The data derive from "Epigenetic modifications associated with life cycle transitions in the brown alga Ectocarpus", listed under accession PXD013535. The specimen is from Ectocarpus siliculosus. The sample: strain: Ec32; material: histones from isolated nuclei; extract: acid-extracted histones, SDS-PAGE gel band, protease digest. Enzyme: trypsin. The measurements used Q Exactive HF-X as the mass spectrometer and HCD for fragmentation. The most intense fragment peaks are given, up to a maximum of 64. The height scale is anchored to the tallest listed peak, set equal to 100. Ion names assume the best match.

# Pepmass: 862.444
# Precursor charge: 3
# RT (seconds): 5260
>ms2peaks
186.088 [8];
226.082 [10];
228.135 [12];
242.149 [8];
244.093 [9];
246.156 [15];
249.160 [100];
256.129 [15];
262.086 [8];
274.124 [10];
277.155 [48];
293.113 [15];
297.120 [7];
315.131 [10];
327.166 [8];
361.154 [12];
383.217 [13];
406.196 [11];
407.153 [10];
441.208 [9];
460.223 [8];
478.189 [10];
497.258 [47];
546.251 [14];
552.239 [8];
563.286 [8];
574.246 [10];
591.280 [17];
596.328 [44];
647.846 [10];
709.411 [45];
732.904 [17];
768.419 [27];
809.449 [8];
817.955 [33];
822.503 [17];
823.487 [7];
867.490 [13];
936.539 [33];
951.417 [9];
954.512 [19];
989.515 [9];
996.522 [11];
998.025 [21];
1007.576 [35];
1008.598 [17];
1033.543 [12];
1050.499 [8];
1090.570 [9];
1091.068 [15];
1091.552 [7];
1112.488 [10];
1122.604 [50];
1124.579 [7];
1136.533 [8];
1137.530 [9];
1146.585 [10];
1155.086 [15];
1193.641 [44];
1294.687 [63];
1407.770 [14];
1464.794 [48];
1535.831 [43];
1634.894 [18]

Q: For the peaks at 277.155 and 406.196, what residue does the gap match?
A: The spacing of 129.041 matches glutamate (E), whose residue mass is 129.043.

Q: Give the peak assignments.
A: {"y2 +AR": 246.156, "y3 +H": 383.217, "y4 +N": 497.258, "y5 +V": 596.328, "y6 +L": 709.411, "y7 +L": 822.503, "y8 +N": 936.539, "y9 +A": 1007.576, "y10 +D": 1122.604, "y11 +A": 1193.641, "y12 +T": 1294.687, "y12(2+)": 647.846, "y13 +L": 1407.770, "y14 +G": 1464.794, "y14(2+)": 732.904, "y15 +A": 1535.831, "y15(2+)": 768.419, "y16 +V": 1634.894, "y16(2+)": 817.955, "y17(2+) +V": 867.490, "y18(2+) +C(+71.04)": 954.512, "y19(2+) +S": 998.025, "y20(2+) +A": 1033.543, "y21(2+) +N": 1090.570, "y22(2+) +E": 1155.086, "b2 +LY": 277.155, "b3 +E": 406.196, "b5 +NA": 591.280, "b8 +SC(+71.04)V": 951.417, "b9 +V": 1050.499, "y16-NH3(2+)": 809.449, "y19-NH3(2+)": 989.515, "y22-NH3(2+)": 1146.585, "b5-NH3": 574.246, "a2": 249.160, "a5": 563.286, "internal NA": 186.088, "internal EN-H2O": 226.082, "internal NL": 228.135, "internal AGL": 242.149, "internal EN": 244.093, "internal SC(+71.04)": 262.086, "internal C(+71.04)V": 274.124, "internal YE": 293.113, "internal ENA-H2O": 297.120, "internal ENA": 315.131, "internal SC(+71.04)V": 361.154, "internal SC(+71.04)VV": 460.223, "y21(2+) isotope": 1091.068}

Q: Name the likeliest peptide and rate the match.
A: LYENASC(+71.04)VVAGLTADANLLVNHAR
Estimated probability: 0.90

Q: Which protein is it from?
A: Proteasome subunit alpha type (Esi_0056_0116, D8LQ20), residues 68 to 91.

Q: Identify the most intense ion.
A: That's a2 at m/z 249.160, in other words the first 2 residues (LY), charge 1+, minus CO.